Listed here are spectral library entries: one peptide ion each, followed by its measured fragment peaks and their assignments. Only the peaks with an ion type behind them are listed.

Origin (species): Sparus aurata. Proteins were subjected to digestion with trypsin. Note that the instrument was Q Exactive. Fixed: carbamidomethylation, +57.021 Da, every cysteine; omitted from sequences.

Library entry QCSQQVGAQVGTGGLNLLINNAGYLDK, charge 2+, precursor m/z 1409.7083
198.086   120 int SQ-H2O
216.096   317 int SQ
229.092   148 int NN
257.123   187 int QQ
262.138   149 y2+
272.068   228 b2-NH3+
356.190   205 int QQV
375.222   190 y3+
376.126   269 b3+
487.158   199 b4-NH3+
504.184   344 b4+
538.286   134 y4+
595.307   519 y5+
614.232   152 b5-H2O+
615.214   608 b5-NH3+
632.239   257 b5+
666.342   286 y6+
714.280   730 b6-NH3+
731.307   263 b6+
771.308   178 b7-NH3+
780.387   344 y7+
842.344   158 b8-NH3+
877.397   183 y8-NH3+
894.424   999 y8+
969.409   215 b9-H2O+
987.427   137 b9+
1007.509   475 y9+
1068.487   189 b10-H2O+
1069.471   304 b10-NH3+
1086.491   143 b10+
1120.593   441 y10+
1233.676   127 y11+
1347.710   276 y12+
1401.199   331 p-NH3++
1574.847   303 y15+
1732.915   583 y17+
1733.921   697 y17+ isotope
1793.870   158 b18-H2O+
1831.973   339 y18+
2088.088   335 y21+
2089.090   691 y21+ isotope
Conf.: 0.99